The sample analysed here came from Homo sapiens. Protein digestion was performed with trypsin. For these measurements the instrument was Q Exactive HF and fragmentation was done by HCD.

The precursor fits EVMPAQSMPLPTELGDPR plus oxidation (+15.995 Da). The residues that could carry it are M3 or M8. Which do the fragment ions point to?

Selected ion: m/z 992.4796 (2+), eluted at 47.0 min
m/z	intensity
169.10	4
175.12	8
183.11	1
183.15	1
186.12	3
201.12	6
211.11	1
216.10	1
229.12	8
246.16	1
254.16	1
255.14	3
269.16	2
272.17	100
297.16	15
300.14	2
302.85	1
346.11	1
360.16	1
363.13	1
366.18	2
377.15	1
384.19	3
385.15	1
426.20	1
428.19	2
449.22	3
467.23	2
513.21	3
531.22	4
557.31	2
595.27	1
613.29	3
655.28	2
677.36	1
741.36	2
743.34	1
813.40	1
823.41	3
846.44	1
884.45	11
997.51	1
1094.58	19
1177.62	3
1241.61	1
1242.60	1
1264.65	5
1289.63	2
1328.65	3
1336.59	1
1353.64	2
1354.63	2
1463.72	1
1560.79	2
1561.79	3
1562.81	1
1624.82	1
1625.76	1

EVMPAQSM[+15.9949]PLPTELGDPR, with M8 as the site. M8 accounts for b(3) at 360.16, y(11) at 1241.61 and y(12) at 1328.65, which M3 cannot do.

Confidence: 99%
Ion assignments: int PA = 169.10 | y(1) = 175.12 | a(2) = 201.12 | b(2)-H2O = 211.11 | int QS = 216.10 | b(2) = 229.12 | y(2)-H2O = 254.16 | y(2)-NH3 = 255.14 | y(2) = 272.17 | int PAQ = 297.16 | int MPA = 300.14 | b(3) = 360.16 | int QSM[+15.9949] = 363.13 | int PAQS = 384.19 | int MPAQ = 428.19 | int PAQSM[+15.9949] = 531.22 | y(5) = 557.31 | int PTELGD = 613.29 | b(7) = 743.34 | y(8) = 884.45 | y(10) = 1094.58 | y(11)-CH4SO = 1177.62 | y(11) = 1241.61 | y(12)-CH4SO = 1264.65 | y(12) = 1328.65 | y(15)-CH4SO = 1560.79 | y(15)-CH4SO isotope = 1561.79